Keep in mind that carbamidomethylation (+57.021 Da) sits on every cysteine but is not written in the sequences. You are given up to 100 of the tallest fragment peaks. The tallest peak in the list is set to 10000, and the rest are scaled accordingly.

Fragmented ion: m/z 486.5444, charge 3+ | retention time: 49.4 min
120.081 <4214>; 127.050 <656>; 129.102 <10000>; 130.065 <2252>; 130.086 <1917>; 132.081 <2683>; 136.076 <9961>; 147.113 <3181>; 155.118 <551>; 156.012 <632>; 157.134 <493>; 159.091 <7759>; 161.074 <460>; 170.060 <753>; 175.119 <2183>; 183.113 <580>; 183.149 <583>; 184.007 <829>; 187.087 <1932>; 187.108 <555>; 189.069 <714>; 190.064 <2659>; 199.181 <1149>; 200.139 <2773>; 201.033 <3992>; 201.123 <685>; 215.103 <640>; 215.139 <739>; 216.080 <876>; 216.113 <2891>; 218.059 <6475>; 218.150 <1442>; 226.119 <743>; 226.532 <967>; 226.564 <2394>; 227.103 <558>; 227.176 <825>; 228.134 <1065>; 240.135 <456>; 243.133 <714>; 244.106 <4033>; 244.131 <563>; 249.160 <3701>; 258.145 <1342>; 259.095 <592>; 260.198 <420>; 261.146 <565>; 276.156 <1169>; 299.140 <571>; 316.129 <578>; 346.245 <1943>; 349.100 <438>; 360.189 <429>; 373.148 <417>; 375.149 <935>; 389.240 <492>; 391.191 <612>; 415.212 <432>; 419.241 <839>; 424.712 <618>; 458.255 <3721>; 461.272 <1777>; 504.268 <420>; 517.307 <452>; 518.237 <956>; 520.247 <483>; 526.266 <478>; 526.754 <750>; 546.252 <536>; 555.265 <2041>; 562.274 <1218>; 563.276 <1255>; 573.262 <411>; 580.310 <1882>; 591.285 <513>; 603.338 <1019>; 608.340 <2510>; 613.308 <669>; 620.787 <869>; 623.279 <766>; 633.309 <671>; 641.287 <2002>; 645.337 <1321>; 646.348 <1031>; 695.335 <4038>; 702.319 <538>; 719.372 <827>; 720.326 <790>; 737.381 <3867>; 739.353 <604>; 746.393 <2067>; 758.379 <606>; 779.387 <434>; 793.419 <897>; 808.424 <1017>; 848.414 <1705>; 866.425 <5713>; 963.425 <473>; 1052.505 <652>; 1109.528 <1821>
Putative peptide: GCMGWEEFDKAK (prob. 0.99)
Mods: only the fixed ones
Bonds covered: 10 of 11
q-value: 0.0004
From protein: CRISPR system single-strand-specific deoxyribonuclease Cas10/Csm1 (subtype III-A) (Ferpe_1554, H9UDM8)
Protein positions: 710-721
Protein's organism: Fervidobacterium pennivorans
Stretches of unproven order: G1-C2
Fragment assignments:
ion	m/z
F immonium	120.08
y1-H2O	129.10
y1-NH3	130.09
y1	147.11
W immonium	159.09
a2	190.06
y2-H2O	200.14
y2-NH3	201.12
b2	218.06
y2	218.15
y3	346.25
b3	349.10
y6-H2O++	360.19
int. GWE	373.15
int. MGW	375.15
y7-H2O++	424.71
y4	461.27
y8++	526.75
y9++	555.27
y5	608.34
y10++	620.79
y6-H2O	719.37
y6	737.38
y7-H2O	848.41
y7	866.43
y8	1052.51
y9	1109.53

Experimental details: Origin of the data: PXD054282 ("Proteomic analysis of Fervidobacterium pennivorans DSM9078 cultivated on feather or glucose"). The sample material stems from Fervidobacterium pennivorans DSM 9078. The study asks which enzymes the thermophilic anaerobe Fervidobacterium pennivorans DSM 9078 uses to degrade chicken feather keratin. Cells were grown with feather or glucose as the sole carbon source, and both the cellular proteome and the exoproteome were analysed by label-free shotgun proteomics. Recorded for this sample: strain: DSM 9078; genome: CP003260. Enzyme: trypsin. MS used: Orbitrap Exploris 480.